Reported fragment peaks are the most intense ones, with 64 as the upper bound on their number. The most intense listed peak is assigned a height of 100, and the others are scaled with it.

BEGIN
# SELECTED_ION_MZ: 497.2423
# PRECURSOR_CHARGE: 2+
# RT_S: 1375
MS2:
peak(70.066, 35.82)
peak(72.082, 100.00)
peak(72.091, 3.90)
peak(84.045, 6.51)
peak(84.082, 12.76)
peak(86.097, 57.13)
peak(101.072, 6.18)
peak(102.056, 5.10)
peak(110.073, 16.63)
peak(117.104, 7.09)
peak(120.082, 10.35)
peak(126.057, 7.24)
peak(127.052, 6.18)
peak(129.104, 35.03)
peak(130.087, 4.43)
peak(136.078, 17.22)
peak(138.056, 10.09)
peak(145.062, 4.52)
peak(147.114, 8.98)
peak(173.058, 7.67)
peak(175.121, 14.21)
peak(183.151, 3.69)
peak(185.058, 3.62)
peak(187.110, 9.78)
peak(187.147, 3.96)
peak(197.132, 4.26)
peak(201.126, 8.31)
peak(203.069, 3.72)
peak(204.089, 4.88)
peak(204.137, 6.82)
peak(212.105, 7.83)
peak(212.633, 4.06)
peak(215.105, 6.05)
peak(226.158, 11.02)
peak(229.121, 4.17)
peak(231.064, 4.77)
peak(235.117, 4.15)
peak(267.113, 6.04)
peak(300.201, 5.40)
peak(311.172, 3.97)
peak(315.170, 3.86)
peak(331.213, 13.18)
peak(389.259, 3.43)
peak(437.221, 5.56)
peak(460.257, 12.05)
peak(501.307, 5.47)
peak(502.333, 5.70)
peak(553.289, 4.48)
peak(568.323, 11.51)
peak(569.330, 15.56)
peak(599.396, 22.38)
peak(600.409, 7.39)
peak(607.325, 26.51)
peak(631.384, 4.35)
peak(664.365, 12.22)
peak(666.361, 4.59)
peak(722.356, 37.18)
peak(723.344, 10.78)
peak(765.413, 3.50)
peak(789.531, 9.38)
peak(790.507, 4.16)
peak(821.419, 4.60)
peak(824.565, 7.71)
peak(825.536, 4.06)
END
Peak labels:
175.121: y1
331.213: y3
460.257: y4
607.325: y5
722.356: y6
821.419: y7
173.058: b2
145.062: a2
72.082: Imm-V
84.045: Imm-E-H2O
102.056: Imm-E
120.082: Imm-F
Suggested sequence: GDVDFEGVR
Confidence in the match: 0.99
Other contenders: none close
Mods: none; Formula: C42H64N12O16; Precursor error: +13.8 ppm; Share of listed intensity explained: 33%; Bonds covered: 6 of 8; Protein match: Bifunctional methylenetetrahydrofolate dehydrogenase/cyclohydrolase, mitochondrial (MTHFD2, P13995); Taxon: Homo sapiens; Measured neutral mass: 992.470 Da; Termini: one end was not made by the enzyme

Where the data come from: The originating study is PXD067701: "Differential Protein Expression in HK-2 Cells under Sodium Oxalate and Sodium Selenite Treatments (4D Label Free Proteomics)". The sample comes from Homo sapiens. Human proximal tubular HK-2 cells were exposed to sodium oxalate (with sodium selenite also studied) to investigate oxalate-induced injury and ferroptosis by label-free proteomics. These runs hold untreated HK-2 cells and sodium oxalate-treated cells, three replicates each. Enzyme: trypsin. For these measurements the instrument was Q Exactive and fragmentation was done by HCD.